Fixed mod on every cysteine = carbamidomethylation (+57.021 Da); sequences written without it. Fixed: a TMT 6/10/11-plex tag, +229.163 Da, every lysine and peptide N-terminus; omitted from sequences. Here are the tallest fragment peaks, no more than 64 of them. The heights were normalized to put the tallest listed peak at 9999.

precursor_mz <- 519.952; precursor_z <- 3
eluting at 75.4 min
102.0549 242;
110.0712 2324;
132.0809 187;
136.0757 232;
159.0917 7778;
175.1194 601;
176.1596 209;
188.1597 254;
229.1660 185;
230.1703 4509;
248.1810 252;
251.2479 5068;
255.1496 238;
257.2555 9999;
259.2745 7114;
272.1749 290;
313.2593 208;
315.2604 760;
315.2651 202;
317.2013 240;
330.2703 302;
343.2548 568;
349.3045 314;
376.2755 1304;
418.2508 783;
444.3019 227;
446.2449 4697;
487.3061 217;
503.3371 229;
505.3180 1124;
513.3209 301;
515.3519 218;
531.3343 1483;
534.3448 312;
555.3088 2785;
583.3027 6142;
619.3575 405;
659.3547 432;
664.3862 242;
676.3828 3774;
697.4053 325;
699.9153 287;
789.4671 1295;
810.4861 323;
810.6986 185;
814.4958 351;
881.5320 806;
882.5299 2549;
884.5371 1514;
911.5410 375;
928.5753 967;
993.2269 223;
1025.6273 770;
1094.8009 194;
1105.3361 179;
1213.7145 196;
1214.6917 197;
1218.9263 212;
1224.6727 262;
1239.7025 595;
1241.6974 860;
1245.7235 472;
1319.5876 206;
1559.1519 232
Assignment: SEHWLGNEK
Probability: 99%
Could also be: none found
Formula: C64[13C]8H110N16[15N]2O20
Calculated mass: 1556.8353 Da
Explained intensity: 47%
Backbone bonds with an ion: 8 of 8
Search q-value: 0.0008
From protein: Fibrinogen-related protein 6 (FREP6, E6ZCD8)
Protein's organism: Mytilus galloprovincialis
Measured neutral mass: 1556.834 Da
Order not shown by the fragments: none
Assignments: 376.2755: y1; 505.3180: y2; 619.3575: y3; 676.3828: y4; 789.4671: y5; 317.2013: b1; 446.2449: b2; 583.3027: b3; 487.3061: y2-H2O; 659.3547: y4-NH3; 418.2508: a2; 555.3088: a3; 102.0549: E immonium; 110.0712: H immonium; 159.0917: W immonium; 230.1703: tag ion

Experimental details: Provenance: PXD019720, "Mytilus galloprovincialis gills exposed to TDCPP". Organism of origin: Mytilus galloprovincialis. Conditions of this sample: run type: fraction series; material: gills; mixed conditions: control, solvent control (acetone) and TDCPP 10 µg/L at 7 and 28 days; extract: high pH reversed-phase peptide fraction; fraction: fraction 6. Enzyme used for proteolysis: trypsin. What were the spectra measured on? LTQ Orbitrap Elite.